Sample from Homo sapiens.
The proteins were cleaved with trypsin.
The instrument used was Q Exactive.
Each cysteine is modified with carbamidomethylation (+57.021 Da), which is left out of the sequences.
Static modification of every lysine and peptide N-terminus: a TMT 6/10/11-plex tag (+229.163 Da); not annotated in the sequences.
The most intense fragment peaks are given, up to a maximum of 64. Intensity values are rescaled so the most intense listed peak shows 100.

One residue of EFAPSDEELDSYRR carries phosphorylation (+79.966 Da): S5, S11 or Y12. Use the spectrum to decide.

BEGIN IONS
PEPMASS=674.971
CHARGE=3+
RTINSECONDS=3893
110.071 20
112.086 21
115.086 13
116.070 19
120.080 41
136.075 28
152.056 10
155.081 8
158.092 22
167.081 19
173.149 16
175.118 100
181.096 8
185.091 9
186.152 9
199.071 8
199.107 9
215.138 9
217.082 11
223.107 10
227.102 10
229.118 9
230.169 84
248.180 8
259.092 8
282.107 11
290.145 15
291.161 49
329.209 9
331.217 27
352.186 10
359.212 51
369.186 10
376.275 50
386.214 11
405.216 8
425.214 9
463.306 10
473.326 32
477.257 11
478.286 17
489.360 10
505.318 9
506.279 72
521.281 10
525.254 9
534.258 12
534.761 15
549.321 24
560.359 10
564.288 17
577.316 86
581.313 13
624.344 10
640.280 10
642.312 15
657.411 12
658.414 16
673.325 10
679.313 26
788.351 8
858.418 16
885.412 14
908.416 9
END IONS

Ion evidence (y4++ at 291.161, y8++ at 534.258 and y4+ at 581.313) fits S5, not S11. With the modification on S5 there is a fit to y4++ at 291.161, y8++ at 534.258 and y4+ at 581.313; with it on Y12 there is not. It sits on S5: EFAPS[+79.9663]DEELDSYRR.

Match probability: 99%
Assignments:
112.086 → imm. R-NH3
120.080 → imm. F
136.075 → imm. Y
158.092 → y1-NH3+
175.118 → y1+
229.118 → int LD
230.169 → tag ion
259.092 → int EE
291.161 → y4++
331.217 → y2+
359.212 → b1+
405.216 → y6++
477.257 → y3-NH3+
478.286 → a2+
506.279 → b2+
525.254 → y8-H2O++
534.258 → y8++
534.761 → y8++ iso1
549.321 → a3+
564.288 → y4-NH3+
577.316 → b3+
581.313 → y4+
642.312 → p-H3PO4+++
679.313 → y5-NH3+
858.418 → b6-H3PO4+